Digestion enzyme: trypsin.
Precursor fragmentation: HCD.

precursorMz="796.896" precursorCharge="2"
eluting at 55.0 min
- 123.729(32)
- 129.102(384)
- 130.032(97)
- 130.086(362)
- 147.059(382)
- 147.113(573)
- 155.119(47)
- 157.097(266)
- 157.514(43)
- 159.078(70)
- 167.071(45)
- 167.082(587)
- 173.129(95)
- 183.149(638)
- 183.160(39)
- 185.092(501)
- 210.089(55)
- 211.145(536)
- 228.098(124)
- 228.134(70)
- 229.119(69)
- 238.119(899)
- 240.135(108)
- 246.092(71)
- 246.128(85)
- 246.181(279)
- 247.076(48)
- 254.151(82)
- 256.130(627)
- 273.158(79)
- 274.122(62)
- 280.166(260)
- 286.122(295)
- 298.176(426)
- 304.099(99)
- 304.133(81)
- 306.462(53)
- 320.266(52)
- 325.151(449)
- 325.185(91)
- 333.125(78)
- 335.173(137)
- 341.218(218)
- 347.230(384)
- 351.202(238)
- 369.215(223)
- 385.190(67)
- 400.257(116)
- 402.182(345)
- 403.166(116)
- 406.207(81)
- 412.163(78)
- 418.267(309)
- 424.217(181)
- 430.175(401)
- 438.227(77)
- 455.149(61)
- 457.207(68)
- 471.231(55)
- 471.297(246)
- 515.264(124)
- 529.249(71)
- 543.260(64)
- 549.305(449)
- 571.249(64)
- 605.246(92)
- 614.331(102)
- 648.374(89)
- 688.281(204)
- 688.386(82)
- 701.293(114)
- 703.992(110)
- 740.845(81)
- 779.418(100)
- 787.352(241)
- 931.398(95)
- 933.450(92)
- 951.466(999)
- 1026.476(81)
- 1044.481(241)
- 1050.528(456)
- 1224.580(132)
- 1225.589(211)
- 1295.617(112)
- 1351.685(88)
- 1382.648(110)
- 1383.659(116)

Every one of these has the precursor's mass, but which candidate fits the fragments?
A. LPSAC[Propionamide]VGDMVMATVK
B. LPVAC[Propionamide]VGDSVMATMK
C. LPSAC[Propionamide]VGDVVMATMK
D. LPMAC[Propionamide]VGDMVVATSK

Answer: A (LPSAC[Propionamide]VGDMVMATVK).

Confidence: fairly confident
Fragment matches:
- y1-H2O, 129.10
- y1-NH3, 130.09
- y1, 147.11
- internal VG, 157.10
- internal SA, 159.08
- internal PS-H2O, 167.08
- a2, 183.15
- internal PS, 185.09
- b2, 211.15
- internal PSA-H2O, 238.12
- internal AC[Propionamide], 246.09
- internal C[Propionamide]V-CO, 246.13
- y2, 246.18
- internal DM, 247.08
- internal PSA, 256.13
- internal C[Propionamide]V, 274.12
- b3-H2O, 280.17
- internal MAT-H2O, 286.12
- b3, 298.18
- internal GDM, 304.10
- internal MAT, 304.13
- internal SAC[Propionamide], 333.13
- a4, 341.22
- y3, 347.23
- b4-H2O, 351.20
- b4, 369.22
- y4-H2O, 400.26
- internal AC[Propionamide]VG, 402.18
- internal VGDM, 403.17
- y4, 418.27
- internal PSAC[Propionamide], 430.18
- a5, 515.26
- b5, 543.26
- y5, 549.31
- y6, 648.37
- y7, 779.42
- y9-H2O, 933.45
- y9, 951.47
- b10-H2O, 1026.48
- b10, 1044.48
- y10, 1050.53
- y11, 1224.58
- y12, 1295.62
- y13, 1382.65
- y13 iso1, 1383.66